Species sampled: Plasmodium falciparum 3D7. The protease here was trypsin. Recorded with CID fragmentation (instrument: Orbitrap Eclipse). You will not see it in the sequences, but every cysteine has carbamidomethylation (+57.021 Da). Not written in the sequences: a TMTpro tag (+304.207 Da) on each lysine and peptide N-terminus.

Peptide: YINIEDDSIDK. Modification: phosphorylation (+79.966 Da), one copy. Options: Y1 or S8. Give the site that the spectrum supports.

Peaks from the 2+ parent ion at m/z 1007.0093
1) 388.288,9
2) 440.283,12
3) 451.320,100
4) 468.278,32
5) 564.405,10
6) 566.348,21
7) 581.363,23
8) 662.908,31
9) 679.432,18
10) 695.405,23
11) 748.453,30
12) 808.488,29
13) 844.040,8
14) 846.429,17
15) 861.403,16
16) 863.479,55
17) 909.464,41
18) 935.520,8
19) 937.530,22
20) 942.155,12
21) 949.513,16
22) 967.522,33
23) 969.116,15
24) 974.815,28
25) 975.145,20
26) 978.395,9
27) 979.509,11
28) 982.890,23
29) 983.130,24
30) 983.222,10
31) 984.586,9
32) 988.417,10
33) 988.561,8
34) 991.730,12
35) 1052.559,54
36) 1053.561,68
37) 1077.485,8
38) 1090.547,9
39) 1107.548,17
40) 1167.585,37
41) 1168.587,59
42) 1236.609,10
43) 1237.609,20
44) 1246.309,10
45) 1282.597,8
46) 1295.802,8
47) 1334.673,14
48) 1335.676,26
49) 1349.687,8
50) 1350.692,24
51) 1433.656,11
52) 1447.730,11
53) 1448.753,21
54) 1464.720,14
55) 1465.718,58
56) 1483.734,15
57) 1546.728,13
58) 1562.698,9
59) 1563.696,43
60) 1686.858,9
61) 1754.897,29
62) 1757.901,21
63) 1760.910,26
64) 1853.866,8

The modification is placed on S8, which gives YINIEDDS[Phospho]IDK. Localization to S8 is in line with b1 at 468.278, b6 at 1052.559 and b7 at 1167.585; localization to Y1 is not.

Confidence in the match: 99%
Fragment annotation: 440.283: a1; 451.320: y1; 468.278: b1; 566.348: y2; 581.363: b2; 679.432: y3; 695.405: b3; 748.453: y4-H3PO4; 808.488: b4; 846.429: y4; 863.479: y5-H3PO4; 937.530: b5; 1052.559: b6; 1053.561: b6 13C; 1107.548: y7-H3PO4; 1167.585: b7; 1236.609: b8-H3PO4; 1334.673: y9-H3PO4; 1349.687: b9-H3PO4; 1464.720: b10-H3PO4; 1562.698: b10